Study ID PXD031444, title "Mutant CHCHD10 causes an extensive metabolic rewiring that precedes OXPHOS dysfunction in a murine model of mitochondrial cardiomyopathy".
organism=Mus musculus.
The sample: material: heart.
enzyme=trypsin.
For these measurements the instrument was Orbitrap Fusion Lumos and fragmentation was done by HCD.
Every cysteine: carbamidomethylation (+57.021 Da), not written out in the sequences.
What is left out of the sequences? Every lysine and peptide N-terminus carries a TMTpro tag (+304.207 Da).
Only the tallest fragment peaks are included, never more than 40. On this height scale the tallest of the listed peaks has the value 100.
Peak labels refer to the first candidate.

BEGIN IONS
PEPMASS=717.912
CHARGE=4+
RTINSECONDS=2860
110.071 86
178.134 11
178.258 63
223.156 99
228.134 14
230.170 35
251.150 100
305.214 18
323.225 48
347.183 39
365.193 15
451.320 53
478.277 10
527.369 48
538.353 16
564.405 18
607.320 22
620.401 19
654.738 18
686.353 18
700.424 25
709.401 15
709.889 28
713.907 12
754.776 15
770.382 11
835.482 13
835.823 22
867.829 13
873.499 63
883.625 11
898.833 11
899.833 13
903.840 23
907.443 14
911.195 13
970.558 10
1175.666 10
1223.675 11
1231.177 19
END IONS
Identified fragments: 451.320 (y1 +K) | 883.625 (y2 +K) | 527.369 (y4++ +AV) | 620.401 (y6++ +AD) | 970.558 (y12-H2O++) | 110.071 (imm H) | 305.214 (intact tag)
Putative IDs:
- HLNLEYHSSMIADAVKK	90%
Modified residues: only the fixed ones; Matched intensity: 22%; Stretches of unproven order: H1-I11, A12-D13, A14-V15